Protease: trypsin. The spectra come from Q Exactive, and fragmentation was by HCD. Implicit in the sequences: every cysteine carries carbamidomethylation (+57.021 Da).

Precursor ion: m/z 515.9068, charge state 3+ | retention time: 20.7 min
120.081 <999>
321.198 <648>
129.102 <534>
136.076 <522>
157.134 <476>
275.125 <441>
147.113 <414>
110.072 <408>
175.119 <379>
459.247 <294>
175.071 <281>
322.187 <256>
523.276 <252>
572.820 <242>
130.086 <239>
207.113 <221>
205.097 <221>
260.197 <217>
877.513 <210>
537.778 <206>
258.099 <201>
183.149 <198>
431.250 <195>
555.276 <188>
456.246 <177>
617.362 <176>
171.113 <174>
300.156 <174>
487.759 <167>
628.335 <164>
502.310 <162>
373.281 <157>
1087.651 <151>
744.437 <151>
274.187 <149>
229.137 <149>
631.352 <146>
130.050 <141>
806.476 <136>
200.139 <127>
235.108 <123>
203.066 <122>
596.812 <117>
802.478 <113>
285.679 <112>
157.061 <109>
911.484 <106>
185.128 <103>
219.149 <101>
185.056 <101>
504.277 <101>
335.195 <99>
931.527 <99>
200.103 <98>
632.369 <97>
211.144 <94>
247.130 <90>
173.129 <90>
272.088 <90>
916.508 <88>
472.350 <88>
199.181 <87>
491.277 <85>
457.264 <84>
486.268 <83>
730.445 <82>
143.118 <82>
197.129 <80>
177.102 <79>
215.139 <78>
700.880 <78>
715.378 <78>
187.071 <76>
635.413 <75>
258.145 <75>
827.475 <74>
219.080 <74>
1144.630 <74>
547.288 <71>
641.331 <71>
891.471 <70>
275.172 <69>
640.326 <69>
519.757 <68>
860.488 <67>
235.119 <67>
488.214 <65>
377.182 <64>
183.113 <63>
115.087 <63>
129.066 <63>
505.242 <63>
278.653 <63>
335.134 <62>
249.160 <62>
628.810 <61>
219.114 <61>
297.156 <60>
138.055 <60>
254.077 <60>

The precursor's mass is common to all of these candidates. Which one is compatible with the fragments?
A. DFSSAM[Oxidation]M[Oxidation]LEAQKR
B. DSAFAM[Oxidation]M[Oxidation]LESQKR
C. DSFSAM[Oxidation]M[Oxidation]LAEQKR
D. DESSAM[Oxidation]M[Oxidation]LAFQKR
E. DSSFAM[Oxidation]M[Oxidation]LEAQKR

E
Matched b and y ions per candidate: 7 for A, 2 for B, 7 for C, 1 for D and 9 for E.

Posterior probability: 99%
Explained peaks: 120.081 = immonium F; 175.119 = y1; 175.071 = a2; 523.276 = y9-CH4SO(2+); 555.276 = y9(2+); 487.759 = y8-CH4SO(2+); 502.310 = y4; 744.437 = y6; 631.352 = y5; 203.066 = b2; 596.812 = y10-CH4SO(2+); 185.056 = b2-H2O; 272.088 = b3-H2O; 827.475 = y7-CH4SO; 891.471 = y7; 519.757 = y8(2+); 628.810 = y10(2+)
Another precursor seems to contribute: ALHHPLAGNYVIIK (3+, m/z 515.97): 147.113 = y1; 185.128 = b2; 260.197 = y2; 322.187 = b3; 373.281 = y3; 459.247 = b4; 472.350 = y4; 635.413 = y5; 806.476 = y7; 877.513 = y8; 911.484 = b9; 1087.651 = y10